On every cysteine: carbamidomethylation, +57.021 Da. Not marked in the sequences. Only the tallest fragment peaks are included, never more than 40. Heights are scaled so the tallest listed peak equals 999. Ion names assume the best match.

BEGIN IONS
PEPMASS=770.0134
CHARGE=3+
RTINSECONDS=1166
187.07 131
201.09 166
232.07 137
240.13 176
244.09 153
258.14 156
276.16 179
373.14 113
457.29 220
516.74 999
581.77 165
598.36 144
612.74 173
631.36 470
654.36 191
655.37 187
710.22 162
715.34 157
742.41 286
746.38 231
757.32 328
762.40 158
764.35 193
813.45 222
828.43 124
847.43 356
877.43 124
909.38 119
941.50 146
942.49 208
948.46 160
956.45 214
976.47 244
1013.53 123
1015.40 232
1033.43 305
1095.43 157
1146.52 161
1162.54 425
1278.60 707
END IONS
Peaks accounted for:
ion	m/z
y6	631.36
y11	1162.54
y8	847.43
b7-H2O	757.32
b10	1033.43
y9	976.47
y7	746.38
y4	457.29
prec-NH3+++	764.35
int(GSI-H2O)	240.13
y11++	581.77
b11	1146.52
int(GSI)	258.14
Putative IDs:
1. KAMAEEDNGSIGEETDSSPGRK - 0.90
Modified residues: none | Theoretical neutral mass: 2307.0285 Da | Mass error: -4.4 ppm | Share of listed intensity explained: 37% | Backbone bonds with an ion: 7 of 21 | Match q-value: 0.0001 | Source protein: Stromal interaction molecule 1 (Stim1, P70302) | Taxon: Mus musculus | Measured neutral mass: 2307.018 Da

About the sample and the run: The sample was prepared from Mus musculus. Conditions of this sample: strain: B16F10; material: cells; genotype: stable expression of TurboID-MFN2; extract: streptavidin pull-down of biotinylated proteins. Proteins were proteolysed with trypsin. Note that the data were acquired on Q Exactive with HCD fragmentation.